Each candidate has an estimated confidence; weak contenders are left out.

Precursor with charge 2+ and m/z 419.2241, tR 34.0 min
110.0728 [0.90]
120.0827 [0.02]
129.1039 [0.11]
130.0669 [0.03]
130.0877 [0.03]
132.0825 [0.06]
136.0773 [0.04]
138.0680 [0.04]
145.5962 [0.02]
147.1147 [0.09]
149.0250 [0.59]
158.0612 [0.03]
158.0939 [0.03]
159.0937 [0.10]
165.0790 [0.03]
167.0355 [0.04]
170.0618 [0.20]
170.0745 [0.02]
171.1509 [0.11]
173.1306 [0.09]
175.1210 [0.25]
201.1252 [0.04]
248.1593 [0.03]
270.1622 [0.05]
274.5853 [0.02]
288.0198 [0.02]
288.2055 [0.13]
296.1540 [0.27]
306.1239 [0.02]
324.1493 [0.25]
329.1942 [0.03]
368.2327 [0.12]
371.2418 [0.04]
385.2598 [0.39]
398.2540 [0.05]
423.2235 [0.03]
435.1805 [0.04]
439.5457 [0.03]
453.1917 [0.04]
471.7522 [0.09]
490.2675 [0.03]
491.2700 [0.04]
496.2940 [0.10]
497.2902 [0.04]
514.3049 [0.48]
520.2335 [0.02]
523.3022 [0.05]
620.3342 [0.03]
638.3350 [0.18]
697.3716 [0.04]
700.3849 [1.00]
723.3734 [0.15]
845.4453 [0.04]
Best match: HWEPLR (probable); HWEPIR (unlikely)
Modified residues: none
Error: +5.2 ppm
Share of listed intensity explained: 61%
Bonds covered: 5 of 5
Residues the ladder does not order: none
Peaks accounted for (best match):
| m/z | ion |
|---|---|
| 175.1210 | y1 |
| 288.2055 | y2 |
| 385.2598 | y3 |
| 514.3049 | y4 |
| 700.3849 | y5 |
| 324.1493 | b2 |
| 453.1917 | b3 |
| 158.0939 | y1-NH3 |
| 368.2327 | y3-NH3 |
| 496.2940 | y4-H2O |
| 435.1805 | b3-H2O |
| 296.1540 | a2 |
| 110.0728 | imm(H) |
| 159.0937 | imm(W) |

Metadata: Taxonomy: Homo sapiens. The proteins were cleaved with trypsin. Fragmentation by HCD.